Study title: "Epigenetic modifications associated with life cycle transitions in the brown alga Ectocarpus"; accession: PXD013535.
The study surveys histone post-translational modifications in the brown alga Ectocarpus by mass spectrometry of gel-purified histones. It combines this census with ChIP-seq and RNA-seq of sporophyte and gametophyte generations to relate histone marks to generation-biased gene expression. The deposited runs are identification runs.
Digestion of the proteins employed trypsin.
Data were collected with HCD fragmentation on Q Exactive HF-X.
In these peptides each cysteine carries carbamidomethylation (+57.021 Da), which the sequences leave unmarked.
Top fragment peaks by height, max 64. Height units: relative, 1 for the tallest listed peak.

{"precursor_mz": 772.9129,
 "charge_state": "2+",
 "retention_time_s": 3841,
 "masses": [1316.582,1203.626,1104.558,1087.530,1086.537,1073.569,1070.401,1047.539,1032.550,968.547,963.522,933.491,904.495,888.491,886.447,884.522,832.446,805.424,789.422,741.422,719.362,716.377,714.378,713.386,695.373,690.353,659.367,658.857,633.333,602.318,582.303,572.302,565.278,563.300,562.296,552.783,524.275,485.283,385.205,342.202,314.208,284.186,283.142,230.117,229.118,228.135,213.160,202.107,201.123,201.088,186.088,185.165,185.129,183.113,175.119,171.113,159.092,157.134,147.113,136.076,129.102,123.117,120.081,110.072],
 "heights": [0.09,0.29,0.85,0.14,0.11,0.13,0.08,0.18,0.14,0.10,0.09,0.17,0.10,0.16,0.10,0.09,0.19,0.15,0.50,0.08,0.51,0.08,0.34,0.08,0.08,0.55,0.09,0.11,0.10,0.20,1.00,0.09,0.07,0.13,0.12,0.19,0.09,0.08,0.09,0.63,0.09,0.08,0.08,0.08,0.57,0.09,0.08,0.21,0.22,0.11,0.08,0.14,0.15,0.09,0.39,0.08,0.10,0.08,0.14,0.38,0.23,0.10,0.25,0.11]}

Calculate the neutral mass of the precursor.
Result 1543.811 Da; calc: (m/z − 1.00728) × 2.

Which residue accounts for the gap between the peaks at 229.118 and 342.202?
That is a gap of 113.084, so it matches leucine or isoleucine (L/I) (residue mass 113.084).

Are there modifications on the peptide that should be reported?
No modification to report.

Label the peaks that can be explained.
110.07 [immonium H]; 120.08 [immonium F]; 136.08 [immonium Y]; 175.12 [y1]; 185.17 [int. IV-CO]; 201.12 [a2]; 213.16 [int. IV]; 229.12 [b2]; 314.21 [a3]; 342.20 [b3]; 385.21 [int. DIVG]; 524.28 [y8++]; 552.78 [y9++]; 565.28 [y4-NH3]; 582.30 [y4]; 602.32 [y10++]; 658.86 [y11++]; 695.37 [b7-H2O]; 713.39 [b7]; 716.38 [y12++]; 719.36 [y5]; 832.45 [y6]; 933.49 [y7]; 963.52 [b9]; 1047.54 [y8]; 1087.53 [y9-NH3]; 1104.56 [y9]; 1203.63 [y10]

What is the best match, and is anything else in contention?
IDIVGNTIHPFYR
Confidence: 99%

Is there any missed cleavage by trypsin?
None present.